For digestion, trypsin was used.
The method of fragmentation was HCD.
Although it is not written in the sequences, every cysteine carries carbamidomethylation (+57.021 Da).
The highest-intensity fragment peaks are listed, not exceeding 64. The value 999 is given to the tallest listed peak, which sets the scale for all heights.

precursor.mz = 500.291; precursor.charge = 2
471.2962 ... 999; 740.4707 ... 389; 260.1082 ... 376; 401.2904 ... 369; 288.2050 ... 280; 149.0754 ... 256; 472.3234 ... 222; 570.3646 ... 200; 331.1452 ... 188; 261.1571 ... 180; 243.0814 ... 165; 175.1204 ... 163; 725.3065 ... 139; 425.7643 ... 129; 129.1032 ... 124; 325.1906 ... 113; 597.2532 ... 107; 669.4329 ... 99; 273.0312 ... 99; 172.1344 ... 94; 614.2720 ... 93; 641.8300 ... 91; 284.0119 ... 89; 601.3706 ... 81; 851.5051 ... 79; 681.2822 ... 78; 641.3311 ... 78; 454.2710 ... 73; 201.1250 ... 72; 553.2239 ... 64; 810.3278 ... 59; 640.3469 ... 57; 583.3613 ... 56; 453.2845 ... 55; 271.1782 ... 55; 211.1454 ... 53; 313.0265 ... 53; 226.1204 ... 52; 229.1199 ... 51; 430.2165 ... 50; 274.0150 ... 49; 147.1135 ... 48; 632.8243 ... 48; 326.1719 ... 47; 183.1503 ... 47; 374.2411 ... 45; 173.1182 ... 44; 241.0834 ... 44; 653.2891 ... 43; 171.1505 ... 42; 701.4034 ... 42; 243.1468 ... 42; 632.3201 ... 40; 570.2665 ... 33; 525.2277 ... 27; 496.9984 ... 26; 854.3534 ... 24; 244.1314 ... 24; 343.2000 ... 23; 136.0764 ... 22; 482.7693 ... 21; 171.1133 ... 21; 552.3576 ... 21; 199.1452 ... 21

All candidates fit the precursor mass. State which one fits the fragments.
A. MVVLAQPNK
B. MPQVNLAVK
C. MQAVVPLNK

Final answer: C, MQAVVPLNK.

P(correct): 99%
Fragment annotation: 147.1135 y(1), 261.1571 y(2), 374.2411 y(3), 471.2962 y(4), 570.3646 y(5), 669.4329 y(6), 740.4707 y(7), 260.1082 b(2), 331.1452 b(3), 430.2165 b(4), 129.1032 y(1)-H2O, 243.1468 y(2)-H2O, 244.1314 y(2)-NH3, 453.2845 y(4)-H2O, 454.2710 y(4)-NH3, 851.5051 y(8)-NH3, 243.0814 b(2)-NH3, 171.1133 internal AV, 171.1505 internal VV-CO, 183.1503 internal PL-CO, 199.1452 internal VV, 211.1454 internal PL, 325.1906 internal PLN